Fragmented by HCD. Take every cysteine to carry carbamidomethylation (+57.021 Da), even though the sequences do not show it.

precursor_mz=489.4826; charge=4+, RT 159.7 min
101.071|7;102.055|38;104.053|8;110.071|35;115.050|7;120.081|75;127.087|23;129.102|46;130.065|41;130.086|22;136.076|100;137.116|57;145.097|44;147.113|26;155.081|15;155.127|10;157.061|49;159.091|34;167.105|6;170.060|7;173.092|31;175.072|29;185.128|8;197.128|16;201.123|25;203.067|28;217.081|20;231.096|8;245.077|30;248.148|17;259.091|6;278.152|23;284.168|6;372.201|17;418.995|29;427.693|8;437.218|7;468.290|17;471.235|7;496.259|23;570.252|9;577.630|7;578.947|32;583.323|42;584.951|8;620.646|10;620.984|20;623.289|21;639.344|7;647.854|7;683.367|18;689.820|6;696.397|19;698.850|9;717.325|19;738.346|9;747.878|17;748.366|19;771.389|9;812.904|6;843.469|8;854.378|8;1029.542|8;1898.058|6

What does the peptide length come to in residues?
Peptide length = 15 residues.

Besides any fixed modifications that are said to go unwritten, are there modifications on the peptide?
None to report.

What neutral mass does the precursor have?
Mass (neutral) 1953.901 Da, computed as (m/z − 1.00728) × 4.

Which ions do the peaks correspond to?
136.076  immonium Y
120.081  immonium F
129.102  y(1)-H2O
102.055  immonium E
110.071  immonium H
159.091  immonium W
175.072  a(2)
203.067  b(2)
147.113  y(1)
278.152  y(2)
130.086  y(1)-NH3
623.289  y(14)^3
717.325  y(5)
747.878  y(11)^2
570.252  y(4)
854.378  y(6)
584.951  y(13)^3
427.693  y(6)^2
104.053  immonium M

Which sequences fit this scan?
SDEEVNKWLHFYEMK
Match confidence: 0.99
Lower-ranked matches: none found

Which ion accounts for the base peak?
What appears at m/z 136.076 is immonium Y, namely the immonium ion of tyrosine.

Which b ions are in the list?
b2.